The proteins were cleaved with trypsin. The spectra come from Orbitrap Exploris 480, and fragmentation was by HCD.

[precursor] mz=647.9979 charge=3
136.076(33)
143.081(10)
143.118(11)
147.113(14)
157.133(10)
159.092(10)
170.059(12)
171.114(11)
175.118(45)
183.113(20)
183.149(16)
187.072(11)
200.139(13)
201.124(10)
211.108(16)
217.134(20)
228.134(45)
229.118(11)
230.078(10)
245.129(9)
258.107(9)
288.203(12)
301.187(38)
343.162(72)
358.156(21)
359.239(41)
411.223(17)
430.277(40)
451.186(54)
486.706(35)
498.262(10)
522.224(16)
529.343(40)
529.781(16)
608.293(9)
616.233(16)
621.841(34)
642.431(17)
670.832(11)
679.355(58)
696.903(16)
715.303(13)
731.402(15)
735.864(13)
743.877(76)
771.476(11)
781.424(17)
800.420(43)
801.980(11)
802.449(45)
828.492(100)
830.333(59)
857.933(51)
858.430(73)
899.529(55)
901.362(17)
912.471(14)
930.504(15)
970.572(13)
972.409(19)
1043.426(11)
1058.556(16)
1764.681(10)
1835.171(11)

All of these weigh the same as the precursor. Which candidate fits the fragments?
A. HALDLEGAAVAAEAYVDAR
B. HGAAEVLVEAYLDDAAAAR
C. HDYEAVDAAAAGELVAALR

C = HDYEAVDAAAAGELVAALR. Ion matches (b and y): 1 for A, 1 for B and 20 for C.

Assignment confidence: fairly high, 90%
Interpreted peaks: {"136.076": "immonium Y", "143.081": "internal-AA", "143.118": "internal-AV-CO", "171.114": "internal-AV", "175.118": "y1", "187.072": "internal-DA", "258.107": "internal-DAA", "288.203": "y2", "358.156": "b6²⁺", "359.239": "y3", "430.277": "y4", "451.186": "b8²⁺", "486.706": "b9²⁺", "522.224": "b10²⁺", "529.343": "y5", "616.233": "b5", "642.431": "y6", "715.303": "b6", "771.476": "y7", "828.492": "y8", "830.333": "b7", "899.529": "y9", "901.362": "b8", "970.572": "y10", "972.409": "b9", "1043.426": "b10"}